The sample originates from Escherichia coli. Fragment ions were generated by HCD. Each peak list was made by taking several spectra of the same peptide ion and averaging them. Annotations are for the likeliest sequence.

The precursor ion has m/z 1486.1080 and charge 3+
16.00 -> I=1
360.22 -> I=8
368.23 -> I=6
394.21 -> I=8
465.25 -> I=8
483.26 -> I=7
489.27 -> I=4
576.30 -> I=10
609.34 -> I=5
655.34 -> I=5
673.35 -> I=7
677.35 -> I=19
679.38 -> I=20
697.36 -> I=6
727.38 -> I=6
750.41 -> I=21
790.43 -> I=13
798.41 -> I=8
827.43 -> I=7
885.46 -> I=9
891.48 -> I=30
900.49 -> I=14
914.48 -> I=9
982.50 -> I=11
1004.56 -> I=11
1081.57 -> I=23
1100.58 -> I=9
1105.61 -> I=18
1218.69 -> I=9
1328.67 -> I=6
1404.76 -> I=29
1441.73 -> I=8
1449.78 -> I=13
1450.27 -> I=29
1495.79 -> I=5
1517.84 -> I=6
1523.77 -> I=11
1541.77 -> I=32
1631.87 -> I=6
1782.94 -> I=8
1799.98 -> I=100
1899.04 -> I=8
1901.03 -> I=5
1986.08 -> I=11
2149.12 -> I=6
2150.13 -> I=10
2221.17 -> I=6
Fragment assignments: 360.22: y3, 489.27: y4, 576.30: y5, 655.34: b6-18, 673.35: b6, 677.35: y6, 750.41: y14-18^2, 790.43: y7, 891.48: y8, 900.49: y17^2, 1004.56: y9, 1105.61: y10, 1218.69: y11, 1404.76: y13, 1449.78: y29^2, 1450.27: y29^2 isotope, 1517.84: y14, 1631.87: y15, 1782.94: y17-17, 1799.98: y17, 1899.04: y18, 1986.08: y19, 2149.12: y20, 2150.13: y20 isotope
Call: TQTTQLSTGGQQLN[Deamidated]VPGISGPVAAYSVPANIGELTLTLTSEVNK (fairly confident, 90%)
Modifications: deamidation on N14
Molecular formula: C193H319N51O69
Matched intensity: 65%
Bonds covered: 18 of 43